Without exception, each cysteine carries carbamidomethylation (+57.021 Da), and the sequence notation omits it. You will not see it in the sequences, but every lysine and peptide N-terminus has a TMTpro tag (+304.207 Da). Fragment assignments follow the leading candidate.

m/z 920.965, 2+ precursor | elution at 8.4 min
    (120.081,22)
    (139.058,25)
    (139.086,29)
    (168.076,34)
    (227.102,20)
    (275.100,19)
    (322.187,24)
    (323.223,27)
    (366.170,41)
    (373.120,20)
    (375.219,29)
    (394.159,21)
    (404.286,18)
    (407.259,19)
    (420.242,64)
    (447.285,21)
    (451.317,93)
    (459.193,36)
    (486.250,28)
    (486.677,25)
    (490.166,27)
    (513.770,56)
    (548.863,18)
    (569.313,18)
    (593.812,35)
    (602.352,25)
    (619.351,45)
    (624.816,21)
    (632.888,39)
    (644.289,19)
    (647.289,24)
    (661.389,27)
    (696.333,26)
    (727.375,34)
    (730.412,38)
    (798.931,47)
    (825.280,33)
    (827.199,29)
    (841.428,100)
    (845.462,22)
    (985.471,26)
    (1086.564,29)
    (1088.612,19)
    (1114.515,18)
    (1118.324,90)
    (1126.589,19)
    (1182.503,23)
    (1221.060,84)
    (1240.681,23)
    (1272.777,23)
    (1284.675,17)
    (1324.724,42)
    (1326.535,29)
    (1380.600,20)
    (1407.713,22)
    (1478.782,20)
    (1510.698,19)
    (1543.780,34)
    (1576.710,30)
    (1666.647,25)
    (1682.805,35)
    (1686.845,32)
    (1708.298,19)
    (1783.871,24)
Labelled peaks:
| m/z | ion |
|---|---|
| 451.32 | y1 |
| 1086.56 | y6 |
| 420.24 | b1 |
| 985.47 | b6 |
| 1114.52 | b7 |
| 120.08 | imm F |
Candidates:
* DMGFTEEEFK (90%)
Modified residues: only the fixed ones
Formula: C70[13C]14H127N13[15N]4O26S
Calculated monoisotopic mass: 1839.9210 Da
Explained intensity: 12%
Backbone bonds with an ion: 5 of 9
Observed mass: 1839.915 Da

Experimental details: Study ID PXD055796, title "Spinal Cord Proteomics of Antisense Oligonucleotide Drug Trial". The sample analysed here came from Homo sapiens. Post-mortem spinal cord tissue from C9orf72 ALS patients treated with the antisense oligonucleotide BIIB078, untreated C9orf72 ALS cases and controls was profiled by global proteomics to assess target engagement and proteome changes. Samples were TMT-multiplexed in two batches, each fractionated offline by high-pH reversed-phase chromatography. Sample details: run type: fraction series; material: spinal cord tissue; extract: high-pH reversed-phase peptide fraction; fraction: 54. Enzyme used for proteolysis: trypsin. Note that the data were acquired on Orbitrap Astral with HCD fragmentation.